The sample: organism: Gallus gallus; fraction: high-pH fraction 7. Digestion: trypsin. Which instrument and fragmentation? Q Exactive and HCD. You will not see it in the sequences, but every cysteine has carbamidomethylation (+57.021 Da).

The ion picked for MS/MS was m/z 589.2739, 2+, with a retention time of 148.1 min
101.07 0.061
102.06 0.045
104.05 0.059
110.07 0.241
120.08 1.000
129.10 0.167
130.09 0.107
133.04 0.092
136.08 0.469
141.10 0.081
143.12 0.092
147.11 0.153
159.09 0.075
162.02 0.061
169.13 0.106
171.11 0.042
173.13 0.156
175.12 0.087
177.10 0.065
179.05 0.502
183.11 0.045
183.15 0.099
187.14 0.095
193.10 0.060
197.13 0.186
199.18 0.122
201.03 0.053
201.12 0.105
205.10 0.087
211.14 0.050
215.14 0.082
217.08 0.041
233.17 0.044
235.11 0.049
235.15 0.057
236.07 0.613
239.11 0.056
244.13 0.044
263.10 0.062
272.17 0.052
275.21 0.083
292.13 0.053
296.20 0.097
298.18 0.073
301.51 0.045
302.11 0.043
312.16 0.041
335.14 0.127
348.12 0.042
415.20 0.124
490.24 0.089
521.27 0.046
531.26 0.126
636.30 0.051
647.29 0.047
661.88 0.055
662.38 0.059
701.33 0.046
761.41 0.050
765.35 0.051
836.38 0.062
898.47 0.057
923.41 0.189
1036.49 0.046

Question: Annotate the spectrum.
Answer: imm M 104.05, imm C(cam) 133.04, imm W 159.09, y1 179.05, y2 236.07, a2 272.17, int PVV 296.20, int TPV 298.18, y3 335.14, int DMT 348.12, b3 415.20, y5 531.26, b5 647.29

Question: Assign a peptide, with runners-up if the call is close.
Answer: IWDMTPVVGC
Confidence in the match: 0.99

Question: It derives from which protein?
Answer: WD repeat and FYVE domain-containing protein 1 (WDFY1, Q8IWB7, Homo sapiens), residues 392 to 401; the same sequence is also encoded elsewhere (other genes: 6).